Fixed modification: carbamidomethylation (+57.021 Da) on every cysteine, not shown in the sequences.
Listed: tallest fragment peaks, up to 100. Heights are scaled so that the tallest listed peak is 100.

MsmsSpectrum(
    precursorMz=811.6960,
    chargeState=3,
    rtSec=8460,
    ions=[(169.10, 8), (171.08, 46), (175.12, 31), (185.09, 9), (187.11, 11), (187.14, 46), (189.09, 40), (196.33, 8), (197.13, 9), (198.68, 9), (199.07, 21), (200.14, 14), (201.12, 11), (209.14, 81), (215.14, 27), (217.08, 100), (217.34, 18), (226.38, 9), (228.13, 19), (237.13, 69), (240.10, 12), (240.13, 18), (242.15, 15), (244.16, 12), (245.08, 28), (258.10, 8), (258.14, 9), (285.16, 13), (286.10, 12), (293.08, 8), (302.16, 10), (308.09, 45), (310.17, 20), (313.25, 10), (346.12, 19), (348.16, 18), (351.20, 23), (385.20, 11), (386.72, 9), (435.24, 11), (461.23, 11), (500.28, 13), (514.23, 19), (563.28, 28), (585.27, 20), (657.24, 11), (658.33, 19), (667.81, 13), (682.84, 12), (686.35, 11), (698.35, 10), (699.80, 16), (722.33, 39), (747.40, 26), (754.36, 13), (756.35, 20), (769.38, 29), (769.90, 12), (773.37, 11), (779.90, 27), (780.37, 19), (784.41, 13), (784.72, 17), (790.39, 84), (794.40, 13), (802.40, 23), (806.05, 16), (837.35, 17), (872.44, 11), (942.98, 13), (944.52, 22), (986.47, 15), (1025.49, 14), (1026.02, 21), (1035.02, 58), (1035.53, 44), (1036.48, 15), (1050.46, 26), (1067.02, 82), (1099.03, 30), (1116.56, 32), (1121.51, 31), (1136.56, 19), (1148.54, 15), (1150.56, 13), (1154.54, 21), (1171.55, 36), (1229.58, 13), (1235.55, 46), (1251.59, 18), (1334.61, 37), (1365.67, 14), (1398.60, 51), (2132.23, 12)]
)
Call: TDESSSTLTIYNANVDHAGM(ox)YK
Probability correct: 0.90
Formula: C102H157N27O40S
Monoisotopic mass: 2432.0802 Da
Mass error: -5.8 ppm
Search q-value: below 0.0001
Source protein: Neural cell adhesion molecule 1a isoform X1 (ncam1a, A0AB32TEP5)
Organism: Danio rerio
Precursor neutral mass: 2432.066 Da
Ions assigned:
mz,ion
217.08,b2
1398.60,y12
1235.55,y11
189.09,a2
722.33,y6
1334.61,y12-CH4SO
1171.55,y11-CH4SO
1121.51,y10
1050.46,y9
199.07,b2-H2O
310.17,y2
756.35,y13 2+
585.27,y5
346.12,b3
514.23,y4
837.35,y7
699.80,y12 2+
986.47,y9-CH4SO
285.16,internal-ANV
667.81,y12-CH4SO 2+

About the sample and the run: The sample originates from Danio rerio. Conditions of this sample: material: whole brain homogenate. The proteins had been digested by trypsin. Data acquired on Q Exactive.